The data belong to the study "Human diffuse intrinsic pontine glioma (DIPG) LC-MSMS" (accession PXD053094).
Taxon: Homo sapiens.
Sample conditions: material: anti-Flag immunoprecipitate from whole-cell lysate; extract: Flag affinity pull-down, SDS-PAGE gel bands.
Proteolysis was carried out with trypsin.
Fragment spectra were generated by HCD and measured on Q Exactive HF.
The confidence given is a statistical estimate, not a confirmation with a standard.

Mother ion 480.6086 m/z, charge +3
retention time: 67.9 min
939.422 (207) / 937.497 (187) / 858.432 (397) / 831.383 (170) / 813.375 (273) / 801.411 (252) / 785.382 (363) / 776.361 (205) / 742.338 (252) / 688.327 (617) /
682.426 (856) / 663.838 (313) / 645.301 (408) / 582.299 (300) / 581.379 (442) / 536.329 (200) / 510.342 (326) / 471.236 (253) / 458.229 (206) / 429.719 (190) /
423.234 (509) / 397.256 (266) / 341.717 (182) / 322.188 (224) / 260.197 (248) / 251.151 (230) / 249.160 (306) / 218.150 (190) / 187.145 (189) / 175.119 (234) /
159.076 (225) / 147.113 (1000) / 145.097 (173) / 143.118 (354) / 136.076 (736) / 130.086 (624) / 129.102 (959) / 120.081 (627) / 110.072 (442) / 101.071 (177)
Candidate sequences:
1) [Carbamyl]-C[Propionamide]KELGITALHIK | 75%
Neutral mass: 1438.804 Da
Annotated peaks:
939.422 (207) [none] / 937.497 (187) [none] / 858.432 (397) [none] / 831.383 (170) [none] / 813.375 (273) [none] / 801.411 (252) [none] / 785.382 (363) [none] / 776.361 (205) [none] / 742.338 (252) [none] / 688.327 (617) [none] /
682.426 (856) [y6] / 663.838 (313) [none] / 645.301 (408) [b5] / 582.299 (300) [b10-NH3 2+] / 581.379 (442) [y5] / 536.329 (200) [none] / 510.342 (326) [y4] / 471.236 (253) [none] / 458.229 (206) [none] / 429.719 (190) [none] /
423.234 (509) [int TALH] / 397.256 (266) [y3] / 341.717 (182) [y6 2+] / 322.188 (224) [int ALH] / 260.197 (248) [y2] / 251.151 (230) [none] / 249.160 (306) [none] / 218.150 (190) [none] / 187.145 (189) [none] / 175.119 (234) [none] /
159.076 (225) [none] / 147.113 (1000) [y1] / 145.097 (173) [none] / 143.118 (354) [none] / 136.076 (736) [none] / 130.086 (624) [y1-NH3] / 129.102 (959) [y1-H2O] / 120.081 (627) [none] / 110.072 (442) [immonium H] / 101.071 (177) [none]